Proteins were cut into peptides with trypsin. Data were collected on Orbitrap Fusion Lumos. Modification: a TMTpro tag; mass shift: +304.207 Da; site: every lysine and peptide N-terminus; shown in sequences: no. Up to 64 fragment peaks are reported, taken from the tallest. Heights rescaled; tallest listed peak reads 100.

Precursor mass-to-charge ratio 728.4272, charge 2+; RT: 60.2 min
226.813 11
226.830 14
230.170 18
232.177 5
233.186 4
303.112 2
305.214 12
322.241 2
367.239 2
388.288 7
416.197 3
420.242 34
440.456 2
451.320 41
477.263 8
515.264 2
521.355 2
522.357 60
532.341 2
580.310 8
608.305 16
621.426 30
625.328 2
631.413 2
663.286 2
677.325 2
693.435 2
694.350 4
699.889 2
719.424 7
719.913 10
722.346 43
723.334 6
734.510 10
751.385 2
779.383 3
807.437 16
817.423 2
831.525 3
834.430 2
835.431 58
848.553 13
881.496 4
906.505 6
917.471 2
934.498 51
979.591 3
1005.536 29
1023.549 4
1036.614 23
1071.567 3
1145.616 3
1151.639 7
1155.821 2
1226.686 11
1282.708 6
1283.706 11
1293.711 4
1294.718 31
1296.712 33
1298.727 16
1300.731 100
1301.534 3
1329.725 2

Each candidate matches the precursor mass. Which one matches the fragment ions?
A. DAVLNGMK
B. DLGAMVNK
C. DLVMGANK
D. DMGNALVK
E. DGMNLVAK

E
Ion matches (b and y): 4 for A, 4 for B, 5 for C, 8 for D and 14 for E.

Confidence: 99%
Explained peaks: 522.357 y(2)+, 835.431 b(5)+, 934.498 b(6)+, 722.346 b(4)+, 451.320 y(1)+, 420.242 b(1)+, 621.426 y(3)+, 1005.536 b(7)+, 1036.614 y(7)+, 608.305 b(3)+, 807.437 a(5)+, 848.553 y(5)+, 305.214 whole tag, 719.913 p-NH3++, 734.510 y(4)+, 477.263 b(2)+, 580.310 a(3)+, 719.424 p-H2O++, 906.505 a(6)+, 694.350 a(4)+, 979.591 y(6)+, 831.525 y(5)-NH3+, 416.197 int(GMNL), 303.112 int(GMN), 917.471 b(6)-NH3+, 817.423 b(5)-H2O+